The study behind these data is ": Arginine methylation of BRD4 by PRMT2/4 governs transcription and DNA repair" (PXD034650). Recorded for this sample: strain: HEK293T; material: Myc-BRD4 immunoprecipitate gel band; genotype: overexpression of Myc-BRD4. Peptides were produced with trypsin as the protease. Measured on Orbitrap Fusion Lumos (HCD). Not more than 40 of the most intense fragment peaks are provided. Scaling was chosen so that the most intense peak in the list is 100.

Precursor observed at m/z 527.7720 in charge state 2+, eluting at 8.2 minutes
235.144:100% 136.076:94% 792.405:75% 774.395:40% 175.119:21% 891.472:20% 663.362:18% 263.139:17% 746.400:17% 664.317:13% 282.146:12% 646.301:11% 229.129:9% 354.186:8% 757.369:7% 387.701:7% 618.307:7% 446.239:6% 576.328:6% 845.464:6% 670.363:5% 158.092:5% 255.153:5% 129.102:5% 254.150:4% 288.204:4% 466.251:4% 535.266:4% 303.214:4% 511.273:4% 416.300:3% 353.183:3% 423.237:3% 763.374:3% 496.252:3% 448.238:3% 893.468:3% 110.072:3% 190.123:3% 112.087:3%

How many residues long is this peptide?
Its length is 8 residues.

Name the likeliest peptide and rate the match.
1. YVT[Formyl]SC[Carbamidomethyl]LRK [90%]

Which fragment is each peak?
112.09 imm R-NH3, 129.10 y1-H2O, 136.08 imm Y, 235.14 a2, 263.14 b2, 303.21 y2, 387.70 y6-H2O²⁺, 416.30 y3, 446.24 y7²⁺, 576.33 y4, 663.36 y5, 774.40 y6-H2O, 792.41 y6, 891.47 y7

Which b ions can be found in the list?
b2.